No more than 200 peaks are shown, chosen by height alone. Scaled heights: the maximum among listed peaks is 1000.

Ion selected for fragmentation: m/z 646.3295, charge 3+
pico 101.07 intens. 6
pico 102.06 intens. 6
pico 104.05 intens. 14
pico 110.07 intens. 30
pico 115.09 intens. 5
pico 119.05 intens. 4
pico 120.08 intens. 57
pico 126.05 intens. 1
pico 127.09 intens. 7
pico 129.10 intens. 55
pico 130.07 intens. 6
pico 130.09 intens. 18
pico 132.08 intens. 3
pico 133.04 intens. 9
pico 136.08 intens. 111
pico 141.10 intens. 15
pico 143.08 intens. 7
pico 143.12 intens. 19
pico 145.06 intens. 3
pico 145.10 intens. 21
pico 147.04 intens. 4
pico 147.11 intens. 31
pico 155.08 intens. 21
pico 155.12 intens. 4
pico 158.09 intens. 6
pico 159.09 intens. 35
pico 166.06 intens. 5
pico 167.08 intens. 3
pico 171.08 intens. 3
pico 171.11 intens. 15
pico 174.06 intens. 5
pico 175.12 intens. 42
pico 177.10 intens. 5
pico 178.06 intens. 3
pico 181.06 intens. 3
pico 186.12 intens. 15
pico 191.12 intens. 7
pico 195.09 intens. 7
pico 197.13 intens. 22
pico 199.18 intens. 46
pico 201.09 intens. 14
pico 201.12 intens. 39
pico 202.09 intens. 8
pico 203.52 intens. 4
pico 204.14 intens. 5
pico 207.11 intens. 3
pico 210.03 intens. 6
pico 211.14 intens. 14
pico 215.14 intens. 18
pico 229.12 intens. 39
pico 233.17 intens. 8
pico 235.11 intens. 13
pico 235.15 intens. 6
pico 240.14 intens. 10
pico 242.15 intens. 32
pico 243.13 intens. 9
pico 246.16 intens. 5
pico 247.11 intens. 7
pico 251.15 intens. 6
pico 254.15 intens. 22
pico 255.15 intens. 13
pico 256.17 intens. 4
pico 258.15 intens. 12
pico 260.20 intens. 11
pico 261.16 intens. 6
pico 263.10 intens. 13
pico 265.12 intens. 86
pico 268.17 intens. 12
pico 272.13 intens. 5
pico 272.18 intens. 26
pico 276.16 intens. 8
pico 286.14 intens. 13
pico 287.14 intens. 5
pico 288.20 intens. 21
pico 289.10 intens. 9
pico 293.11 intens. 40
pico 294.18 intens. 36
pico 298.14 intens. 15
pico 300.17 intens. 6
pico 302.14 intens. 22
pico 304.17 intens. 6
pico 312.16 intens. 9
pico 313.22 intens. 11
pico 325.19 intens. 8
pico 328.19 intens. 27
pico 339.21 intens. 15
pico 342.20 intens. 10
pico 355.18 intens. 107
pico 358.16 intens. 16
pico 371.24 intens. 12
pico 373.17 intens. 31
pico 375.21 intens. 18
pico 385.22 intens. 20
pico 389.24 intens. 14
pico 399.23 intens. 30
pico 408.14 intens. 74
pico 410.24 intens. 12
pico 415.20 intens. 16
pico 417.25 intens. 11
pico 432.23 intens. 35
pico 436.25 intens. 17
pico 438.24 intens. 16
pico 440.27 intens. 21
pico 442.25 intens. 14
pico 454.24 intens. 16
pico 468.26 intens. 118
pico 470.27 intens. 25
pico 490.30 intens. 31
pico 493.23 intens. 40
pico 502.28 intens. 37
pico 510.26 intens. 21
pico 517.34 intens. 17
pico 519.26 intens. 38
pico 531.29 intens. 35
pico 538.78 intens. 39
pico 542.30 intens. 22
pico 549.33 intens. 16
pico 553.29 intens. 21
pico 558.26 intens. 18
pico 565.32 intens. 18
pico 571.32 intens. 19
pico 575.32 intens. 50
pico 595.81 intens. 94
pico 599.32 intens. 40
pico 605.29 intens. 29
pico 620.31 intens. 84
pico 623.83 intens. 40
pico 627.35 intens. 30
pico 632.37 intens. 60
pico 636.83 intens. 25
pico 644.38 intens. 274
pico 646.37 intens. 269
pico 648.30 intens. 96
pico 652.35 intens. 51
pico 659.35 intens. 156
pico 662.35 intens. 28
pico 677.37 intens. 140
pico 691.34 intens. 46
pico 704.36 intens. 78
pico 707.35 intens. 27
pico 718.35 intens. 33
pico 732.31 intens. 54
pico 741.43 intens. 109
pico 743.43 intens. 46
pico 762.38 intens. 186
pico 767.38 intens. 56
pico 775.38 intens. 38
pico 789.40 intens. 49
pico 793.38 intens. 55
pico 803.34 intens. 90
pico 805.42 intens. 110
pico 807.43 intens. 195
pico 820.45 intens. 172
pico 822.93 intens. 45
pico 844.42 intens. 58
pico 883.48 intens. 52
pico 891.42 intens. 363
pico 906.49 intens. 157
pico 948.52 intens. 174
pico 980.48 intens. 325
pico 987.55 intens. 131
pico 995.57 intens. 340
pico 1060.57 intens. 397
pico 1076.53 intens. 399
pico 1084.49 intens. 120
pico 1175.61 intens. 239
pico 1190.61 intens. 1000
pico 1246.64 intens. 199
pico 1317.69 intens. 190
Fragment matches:
102.06,immonium E
104.05,immonium M
129.10,y1-H2O
130.09,y1-NH3
136.08,immonium Y
147.11,y1
242.15,internal VAA
265.12,a2
272.13,internal EAA
293.11,b2
328.19,internal DIV
358.16,internal EDI
373.17,y8-NH3 2+
375.21,y3
399.23,internal DIVA
408.14,b3
415.20,y4-NH3
432.23,y4
519.26,y5
538.78,y10 2+
620.31,y6
623.83,b11 2+
659.35,b12 2+
691.34,y7
762.38,b7
822.93,y16 2+
891.42,y9
1076.53,y10
1175.61,b10
1246.64,b11
1317.69,b12
Call: YEDIVAAVK[Carbamidomethyl]EAATSGPMK, probable
Modifications: carbamidomethylation on K9
Matched intensity: 28%
Cleavages seen: 12 of 17
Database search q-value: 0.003
Measured neutral mass: 1935.967 Da
Order taken from the database: Y1-E2, I4-A7, P16-M17

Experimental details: Species listed for the study: Homo sapiens and Toxoplasma gondii RH. The sample: strain: RH AP2XII-1 mAID / AP2XI-2 mAID; material: infected human foreskin fibroblast cells; genotype: AP2XII-1 and AP2XI-2 conditional double knockdown (auxin-inducible degron); treatment: indole-3-acetic acid (AP2 depletion); time: 48 h; medium: DMEM with 10% fetal bovine serum. Digestion: trypsin. For these measurements the instrument was Q Exactive HF.